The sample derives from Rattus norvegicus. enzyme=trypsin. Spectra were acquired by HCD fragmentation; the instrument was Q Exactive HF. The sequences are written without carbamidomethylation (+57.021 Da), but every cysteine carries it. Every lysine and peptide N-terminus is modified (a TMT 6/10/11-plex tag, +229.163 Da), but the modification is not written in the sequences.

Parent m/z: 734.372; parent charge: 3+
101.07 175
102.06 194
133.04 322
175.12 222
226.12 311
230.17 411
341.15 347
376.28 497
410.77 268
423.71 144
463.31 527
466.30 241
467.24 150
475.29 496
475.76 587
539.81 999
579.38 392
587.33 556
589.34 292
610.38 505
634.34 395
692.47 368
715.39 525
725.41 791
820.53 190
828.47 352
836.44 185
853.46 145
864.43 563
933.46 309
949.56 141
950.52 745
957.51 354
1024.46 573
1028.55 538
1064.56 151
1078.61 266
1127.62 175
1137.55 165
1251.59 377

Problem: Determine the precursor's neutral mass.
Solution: 2200.094 Da, where the mass equals 3 times (m/z − 1.00728).

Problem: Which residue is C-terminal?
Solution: Lysine, written K.

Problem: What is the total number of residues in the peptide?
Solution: The peptide has 15 residues.

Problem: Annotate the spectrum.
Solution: [(376.28, "y_1"), (463.31, "y_2"), (610.38, "y_3"), (725.41, "y_4"), (853.46, "y_5"), (950.52, "y_6"), (475.76, "y_6++"), (1064.56, "y_7"), (634.34, "b_4"), (864.43, "b_6"), (1024.46, "b_7"), (1137.55, "b_8"), (1251.59, "b_9"), (836.44, "y_5-NH3"), (467.24, "y_6-NH3++"), (226.12, "PQ internal"), (341.15, "PQD internal"), (101.07, "imm. Q"), (102.06, "imm. E"), (133.04, "imm. C(cam)"), (230.17, "cleaved tag")]

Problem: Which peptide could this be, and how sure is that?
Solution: EFGATECINPQDFSK
Confidence in the match: 0.99

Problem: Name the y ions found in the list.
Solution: y1, y2, y3, y4, y5, y6 and y7.

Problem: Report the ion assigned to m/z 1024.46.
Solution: Ion b_7 is the peak at m/z 1024.46: the first 7 residues (EFGATEC), charge 1+.

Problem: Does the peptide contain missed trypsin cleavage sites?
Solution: No missed cleavages.